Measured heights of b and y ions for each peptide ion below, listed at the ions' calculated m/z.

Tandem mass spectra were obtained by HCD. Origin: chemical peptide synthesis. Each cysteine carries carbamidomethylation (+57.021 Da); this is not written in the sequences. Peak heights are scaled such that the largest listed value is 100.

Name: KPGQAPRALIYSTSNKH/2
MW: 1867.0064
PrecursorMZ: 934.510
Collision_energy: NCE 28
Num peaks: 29
156.077 22 y1
226.155 2 b2
284.172 6 y2
398.215 3 y3
411.235 1 b4
482.272 3 b5
485.247 2 y4
586.294 1 y5
641.867 1 b12++
673.326 3 y6
692.391 1 b13++
735.907 2 b14++
792.928 13 b15++
793.426 8 y14++
821.937 15 y15++
836.390 3 y7
856.976 100 b16++
870.463 12 y16++
919.547 2 b9
949.474 1 y8
1032.631 5 b10
1195.695 4 b11
1383.774 2 b13
1386.749 2 y12
1457.786 2 y13
1470.806 2 b14
1584.849 5 b15
1585.844 3 y14
1712.944 7 b16

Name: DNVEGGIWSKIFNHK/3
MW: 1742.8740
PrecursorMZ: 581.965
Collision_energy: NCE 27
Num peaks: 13
147.113 3 y1
230.077 64 b2
284.172 1 y2
329.146 13 b3
530.290 9 y8++
545.283 2 y4
615.343 7 y10++
643.854 94 y11++
658.367 5 y5
708.375 100 y12++
757.909 61 y13++
873.494 4 y7
1059.573 4 y8

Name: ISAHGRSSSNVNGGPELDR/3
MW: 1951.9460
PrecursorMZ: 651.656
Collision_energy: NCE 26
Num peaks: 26
175.119 17 y1
201.123 5 b2
315.166 8 y5++
409.219 7 b4
429.209 7 y8++
478.743 4 y9++
499.244 83 b10++
548.778 100 b11++
579.281 16 y11++
605.800 69 b12++
629.325 36 y5
634.311 30 b13++
662.821 30 b14++
686.347 26 y6
743.368 70 y7
744.363 21 y14++
772.874 65 y15++
775.869 7 b16++
841.404 32 y16++
857.411 97 y8
876.922 33 y17++
889.924 19 b18++
920.438 24 y18++
956.480 7 y9
997.481 15 b10
1096.549 18 b11

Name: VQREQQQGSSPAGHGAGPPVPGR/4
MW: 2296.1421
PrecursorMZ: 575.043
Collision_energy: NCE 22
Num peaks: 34
228.134 10 b2
311.687 7 y6++
321.172 5 b5++
329.193 14 y3
384.235 3 b3
385.201 24 b6++
390.544 9 y13+++
449.230 37 b7++
477.741 14 b8++
497.575 3 b14+++
510.259 15 y17+++
516.582 4 b15+++
521.257 17 b9++
525.314 6 y5
540.261 9 b16+++
552.945 6 y18+++
559.268 5 b17+++
564.773 16 b10++
585.312 58 y13++
591.619 4 b18+++
622.367 5 y6
628.828 27 y14++
638.645 3 y20+++
641.337 8 b5
656.993 4 b20+++
672.344 27 y15++
679.389 7 y7
690.679 38 y21+++
700.855 100 y16++
733.365 16 y22+++
764.884 26 y17++
769.395 9 b6
807.447 4 y9
838.398 9 b17++